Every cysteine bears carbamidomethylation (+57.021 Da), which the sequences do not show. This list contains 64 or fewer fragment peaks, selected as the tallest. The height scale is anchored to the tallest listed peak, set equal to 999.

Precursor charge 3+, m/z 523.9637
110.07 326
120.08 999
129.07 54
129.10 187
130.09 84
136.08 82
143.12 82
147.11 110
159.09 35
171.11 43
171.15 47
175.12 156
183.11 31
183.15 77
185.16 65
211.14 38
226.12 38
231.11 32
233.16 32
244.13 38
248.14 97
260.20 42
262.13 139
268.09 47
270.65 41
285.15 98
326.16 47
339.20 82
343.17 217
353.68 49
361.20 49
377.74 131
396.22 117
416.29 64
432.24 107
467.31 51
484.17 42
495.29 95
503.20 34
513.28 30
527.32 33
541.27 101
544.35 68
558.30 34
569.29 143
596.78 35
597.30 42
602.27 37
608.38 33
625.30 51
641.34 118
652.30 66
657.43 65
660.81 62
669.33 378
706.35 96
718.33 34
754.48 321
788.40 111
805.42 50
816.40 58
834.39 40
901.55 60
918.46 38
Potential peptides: {"RGEPTQFPLQGVIK": "99%"}
PTMs: none
Molecular formula: C71H116N20O20
Explained intensity: 63%
Cleavages seen: 9 of 13
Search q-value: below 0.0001
From protein: Peptidyl-prolyl cis-trans isomerase (MXAN_7110, Q1CWK0)
Position in protein: 173-186
Protein's organism: Myxococcus xanthus
Measured neutral mass: 1568.869 Da
Marked peaks: 120.08 [imm(F)] | 129.10 [y1-H2O] | 130.09 [y1-NH3] | 147.11 [y1] | 183.15 [internal PL-CO] | 211.14 [internal PL] | 260.20 [y2] | 262.13 [b5-H2O^2] | 285.15 [internal QGV] | 326.16 [b6-H2O^2] | 339.20 [internal PLQ] | 343.17 [b3] | 377.74 [y7^2] | 396.22 [internal PLQG] | 416.29 [y4] | 495.29 [internal PLQGV] | 513.28 [a5] | 527.32 [y5-NH3] | 541.27 [b5] | 544.35 [y5] | 608.38 [internal PLQGVI] | 641.34 [a6] | 657.43 [y6] | 669.33 [b6] | 754.48 [y7] | 788.40 [a7] | 816.40 [b7] | 901.55 [y8]

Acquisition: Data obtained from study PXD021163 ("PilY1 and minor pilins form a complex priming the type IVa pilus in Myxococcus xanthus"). Sample source (organism): Myxococcus xanthus DK 1622. The sample: strain: DK1622 derivative. For digestion, trypsin was used. The experiment used Q Exactive as its mass spectrometer.